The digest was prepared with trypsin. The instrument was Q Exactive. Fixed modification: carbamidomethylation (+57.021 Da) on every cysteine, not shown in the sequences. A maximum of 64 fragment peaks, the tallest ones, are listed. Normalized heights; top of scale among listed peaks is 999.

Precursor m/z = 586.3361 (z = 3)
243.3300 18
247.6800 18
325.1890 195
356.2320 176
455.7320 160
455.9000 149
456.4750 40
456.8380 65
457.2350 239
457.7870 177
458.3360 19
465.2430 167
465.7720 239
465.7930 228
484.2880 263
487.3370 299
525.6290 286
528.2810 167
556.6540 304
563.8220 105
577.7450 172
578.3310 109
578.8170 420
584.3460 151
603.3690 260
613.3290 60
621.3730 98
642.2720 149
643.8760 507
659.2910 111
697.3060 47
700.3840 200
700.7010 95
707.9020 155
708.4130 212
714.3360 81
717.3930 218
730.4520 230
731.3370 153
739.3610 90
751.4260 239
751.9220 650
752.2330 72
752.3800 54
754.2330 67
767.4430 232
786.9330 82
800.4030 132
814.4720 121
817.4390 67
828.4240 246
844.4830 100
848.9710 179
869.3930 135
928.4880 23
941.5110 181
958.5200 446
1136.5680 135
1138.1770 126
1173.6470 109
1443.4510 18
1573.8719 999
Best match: ALASQLQDSLKDLKAR - 99%
Precursor mass error: +1.2 ppm
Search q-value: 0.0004
Precursor neutral mass: 1755.986 Da
Order taken from the database: A1-L2, Q7-D8, S9-L10, L13-R16
Labelled peaks: 325.1890 [b4-H2O], 465.7930 [y8^2], 487.3370 [y4], 578.3310 [b11^2], 578.8170 [y10-NH3^2], 584.3460 [b6], 643.8760 [y11^2], 707.9020 [y12^2], 730.4520 [y6], 751.4260 [y13^2], 786.9330 [y14^2], 1173.6470 [y10]